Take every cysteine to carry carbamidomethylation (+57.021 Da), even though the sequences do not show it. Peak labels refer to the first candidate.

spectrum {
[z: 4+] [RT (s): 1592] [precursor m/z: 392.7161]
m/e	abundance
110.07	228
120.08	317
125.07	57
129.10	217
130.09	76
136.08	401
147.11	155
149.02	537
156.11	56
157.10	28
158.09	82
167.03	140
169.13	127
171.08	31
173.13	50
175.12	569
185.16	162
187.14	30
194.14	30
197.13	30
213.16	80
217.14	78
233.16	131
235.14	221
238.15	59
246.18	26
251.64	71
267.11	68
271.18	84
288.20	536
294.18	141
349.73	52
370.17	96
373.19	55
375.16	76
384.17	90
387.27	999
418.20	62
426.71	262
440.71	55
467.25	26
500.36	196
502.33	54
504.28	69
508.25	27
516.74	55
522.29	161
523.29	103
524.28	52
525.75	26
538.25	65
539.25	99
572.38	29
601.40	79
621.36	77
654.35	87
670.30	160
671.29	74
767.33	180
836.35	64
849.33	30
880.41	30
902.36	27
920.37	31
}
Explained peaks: 110.07 (imm H) | 158.09 (y1-17) | 175.12 (y1) | 194.14 (y3^2) | 267.11 (b2) | 271.18 (y2-17) | 288.20 (y2) | 375.16 (b7-18^2) | 384.17 (b7^2) | 387.27 (y3) | 440.71 (b8^2) | 500.36 (y4) | 523.29 (precursor^3) | 525.75 (b10-18^2) | 601.40 (y5) | 767.33 (b7) | 880.41 (b8)
Rank 1: HEKEDGAISTIVLR - 99%
Modifications: none; Share of listed intensity explained: 41%; Bonds covered: 8 of 13; Stretches of unproven order: H1-E2, K3-A7

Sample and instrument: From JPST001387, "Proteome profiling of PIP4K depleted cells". Biological source: Homo sapiens. Digestion of the proteins employed trypsin. Mass spectrometer: Q Exactive.